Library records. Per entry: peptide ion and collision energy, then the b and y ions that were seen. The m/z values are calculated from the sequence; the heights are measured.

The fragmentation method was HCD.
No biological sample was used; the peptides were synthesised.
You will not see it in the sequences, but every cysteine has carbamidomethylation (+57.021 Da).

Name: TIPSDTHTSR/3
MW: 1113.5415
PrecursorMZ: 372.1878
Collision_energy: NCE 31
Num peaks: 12
175.1190 430 y1+
215.1390 284 b2+
250.6324 195 y4++
262.1510 119 y2+
358.6697 131 y6++
363.1987 450 y3+
402.1858 482 y7++
450.7121 890 y8++
500.2576 250 y4+
601.3052 562 y5+
716.3322 580 y6+
803.3642 999 y7+

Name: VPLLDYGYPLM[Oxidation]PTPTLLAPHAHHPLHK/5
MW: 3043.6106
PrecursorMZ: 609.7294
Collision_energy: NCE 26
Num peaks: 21
147.1128 51 y1+
197.1284 41 b2+
488.7648 39 y8++
494.3085 68 y4+
523.6318 727 y14+++
537.2912 319 y9++
572.8098 179 y10++
589.6653 270 y16+++
629.3518 223 y11++
638.6771 222 y17+++
685.8939 204 y12++
708.7227 261 y19+++
736.4177 193 y13++
758.4083 305 b7+
784.9440 999 y14++
835.4679 120 y15++
883.9943 275 y16++
921.4716 688 b8+
1073.5752 65 y9+
1131.6085 155 b10+
1278.6439 49 b11+

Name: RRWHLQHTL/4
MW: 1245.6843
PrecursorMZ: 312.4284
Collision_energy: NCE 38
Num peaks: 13
132.1019 268 y1+
157.1084 255 b2++
212.7874 33 b4+++
233.1496 68 y2+
250.1480 71 b3++
313.2095 214 b2+
318.6775 999 b4++
375.2195 287 b5++
439.2488 310 b6++
499.2888 299 b3+
636.3477 188 b4+
749.4318 67 b5+
877.4904 25 b6+

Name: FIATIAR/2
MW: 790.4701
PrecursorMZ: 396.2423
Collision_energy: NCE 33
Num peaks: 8
175.1190 176 y1+
246.1561 41 y2+
261.1598 97 b2+
332.1969 9 b3+
359.2401 35 y3+
460.2878 125 y4+
531.3250 999 y5+
644.4090 87 y6+

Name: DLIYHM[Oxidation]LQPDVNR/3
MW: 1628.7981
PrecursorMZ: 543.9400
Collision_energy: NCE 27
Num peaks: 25
175.1190 17 y1+
229.1183 263 b2+
289.1619 18 y2+
300.6586 198 y5++
342.2024 53 b3+
388.2303 121 y3+
395.1836 17 b6++
451.7257 17 b7++
503.2572 60 y4+
505.2657 5 b4+
515.7549 18 b8++
563.2771 141 y9++
564.2813 3 b9++
600.3100 999 y5+
642.3246 16 b5+
644.8088 212 y10++
701.3508 295 y11++
728.3686 49 y6+
757.8928 4 y12++
789.3600 59 b6+
841.4526 38 y7+
902.4440 116 b7+
988.4880 43 y8+
1030.5027 41 b8+
1125.5470 5 y9+

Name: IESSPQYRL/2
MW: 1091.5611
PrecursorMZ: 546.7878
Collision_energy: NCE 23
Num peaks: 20
132.1019 2 y1+
243.1339 714 b2+
288.2030 26 y2+
330.1660 94 b3+
338.6925 75 y5++
382.2085 14 y6++
417.1980 51 b4+
425.7245 26 y7++
451.2664 28 y3+
481.2405 56 b8++
490.2458 31 y8++
514.2507 2 b5+
579.3250 17 y4+
642.3093 6 b6+
676.3777 356 y5+
763.4097 124 y6+
805.3727 6 b7+
850.4418 999 y7+
961.4738 20 b8+
979.4843 160 y8+

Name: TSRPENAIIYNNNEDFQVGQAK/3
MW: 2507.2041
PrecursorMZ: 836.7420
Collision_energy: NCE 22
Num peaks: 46
147.1128 114 y1+
218.1499 336 y2+
345.1881 81 b3+
346.2085 94 y3+
378.6854 174 b7++
389.2163 14 y7++
403.2299 999 y4+
435.2274 474 b8++
491.7694 452 b9++
502.2984 410 y5+
568.2725 68 y10++
571.2834 29 b5+
573.3011 213 b10++
625.2940 116 y11++
630.3569 320 y6+
682.3155 235 y12++
685.3264 36 b6+
687.3441 279 b12++
744.3655 181 b13++
756.3635 394 b7+
763.8472 426 y13++
777.4254 244 y7+
808.8868 250 b14++
820.3892 212 y14++
866.4003 120 b15++
869.4476 982 b8+
876.9312 13 y15++
892.4523 509 y8+
939.9345 94 b16++
982.5316 945 b9+
1003.9637 126 b17++
1021.4949 297 y9+
1053.4979 255 b18++
1082.0087 22 b19++
1082.5189 57 y19++
1135.5378 245 y10+
1145.5950 252 b10+
1146.0380 74 b20++
1181.5565 55 b21++
1249.5808 244 y11+
1259.6378 123 b11+
1363.6237 242 y12+
1373.6808 41 b12+
1487.7238 20 b13+
1526.6870 192 y13+
1639.7711 43 y14+

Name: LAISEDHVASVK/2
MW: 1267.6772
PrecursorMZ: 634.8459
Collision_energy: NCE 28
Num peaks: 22
147.1128 220 y1+
185.1284 434 b2+
246.1812 50 y2+
298.2125 99 b3+
333.2133 77 y3+
385.2445 29 b4+
404.2504 107 y4+
486.2433 336 y9++
503.3188 52 y5+
542.7853 999 y10++
578.3038 445 y11++
640.3777 120 y6+
755.4046 189 y7+
766.3730 65 b7+
865.4414 93 b8+
884.4472 221 y8+
936.4785 76 b9+
971.4792 910 y9+
1023.5106 59 b10+
1084.5634 359 y10+
1122.5790 52 b11+
1155.6005 86 y11+

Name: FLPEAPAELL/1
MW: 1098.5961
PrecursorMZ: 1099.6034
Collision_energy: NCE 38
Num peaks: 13
132.1019 534 y1+
245.1860 533 y2+
261.1598 510 b2+
358.2125 134 b3+
374.2286 125 y3+
445.2657 51 y4+
487.2551 65 b4+
542.3184 999 y5+
558.2922 226 b5+
613.3555 182 y6+
655.3450 29 b6+
726.3821 25 b7+
839.4509 68 y8+

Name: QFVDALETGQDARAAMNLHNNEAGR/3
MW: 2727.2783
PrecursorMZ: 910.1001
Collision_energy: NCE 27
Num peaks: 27
175.1190 11 y1+
276.1343 78 b2+
303.1775 9 y3+
375.2027 43 b3+
399.1861 13 y7++
490.2296 9 b4+
561.2667 15 b5+
660.3060 12 y6+
674.3508 18 b6+
762.8760 84 y14++
787.3839 11 b15++
797.3649 22 y7+
803.3934 11 b7+
820.3895 17 y15++
884.4188 22 y16++
904.4411 816 b8+
909.9256 306 b17++
910.4490 999 y8+
912.9296 92 y17++
963.4534 119 y18++
1024.4918 9 y9+
1027.9747 155 y19++
1084.5167 104 y20++
1120.0353 99 y21++
1177.5487 142 y22++
1227.0829 144 y23++
1300.6172 13 y24++

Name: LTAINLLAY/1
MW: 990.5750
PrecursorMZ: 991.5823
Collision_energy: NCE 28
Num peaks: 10
215.1390 33 b2+
253.1183 26 y2+
286.1761 141 b3+
366.2024 47 y3+
399.2602 175 b4+
513.3031 572 b5+
593.3293 56 y5+
626.3872 999 b6+
739.4713 348 b7+
810.5084 228 b8+

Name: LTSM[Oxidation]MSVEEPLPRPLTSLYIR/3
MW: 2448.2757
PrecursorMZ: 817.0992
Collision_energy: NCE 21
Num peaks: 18
175.1190 46 y1+
215.1390 274 b2+
302.1711 42 b3+
449.2065 100 b4+
580.2469 150 b5+
608.3641 154 y10++
667.2789 60 b6+
713.4324 637 y12++
744.3653 40 b13++
766.3474 78 b7+
777.9537 453 y13++
842.4750 944 y14++
892.0093 413 y15++
895.3900 58 b8+
935.5253 999 y16++
1001.0455 401 y17++
1074.5632 129 y18++
1118.0792 519 y19++

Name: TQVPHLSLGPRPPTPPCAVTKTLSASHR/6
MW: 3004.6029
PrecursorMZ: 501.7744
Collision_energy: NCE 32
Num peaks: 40
156.5926 60 y2++
175.1190 667 y1+
200.1086 120 y3++
230.1135 792 b2+
279.1432 85 y5++
282.1505 113 b5++
312.1779 322 y2+
329.1819 188 b3+
334.1893 149 y9+++
367.2121 70 y10+++
382.2085 75 b7++
386.2090 46 y7++
396.2279 72 b11+++
399.2099 472 y3+
428.5788 198 b12+++
444.2347 91 y12+++
450.2565 310 y8++
470.2470 479 y4+
476.5856 150 y13+++
494.6123 566 b14+++
500.7803 619 y9++
508.9366 727 y14+++
550.3146 322 y10++
557.2791 779 y5+
563.2936 236 b5+
585.8331 778 y11++
593.8382 79 b11++
659.3547 95 y18+++
665.8484 697 y12++
670.3631 473 y6+
690.8909 154 b13++
710.7128 193 y20+++
714.3748 999 y13++
741.4148 445 b14++
762.9012 217 y14++
763.4097 174 b7+
771.4108 780 y7+
899.5057 117 y8+
1000.5534 245 y9+
1170.6589 66 y11+

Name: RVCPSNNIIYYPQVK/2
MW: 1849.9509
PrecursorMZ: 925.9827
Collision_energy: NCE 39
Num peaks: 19
147.1128 321 y1+
246.1812 378 y2+
256.1768 23 b2+
374.2398 84 y3+
414.6927 382 b7++
416.2075 248 b3+
471.2347 207 b8++
471.2926 602 y4+
527.7767 32 b9++
600.2922 92 b5+
634.3559 90 y5+
714.3351 151 b6+
797.4192 22 y6+
828.3781 999 b7+
941.4622 705 b8+
1054.5463 559 b9+
1217.6095 431 b10+
1380.6729 243 b11+
1605.7842 51 b13+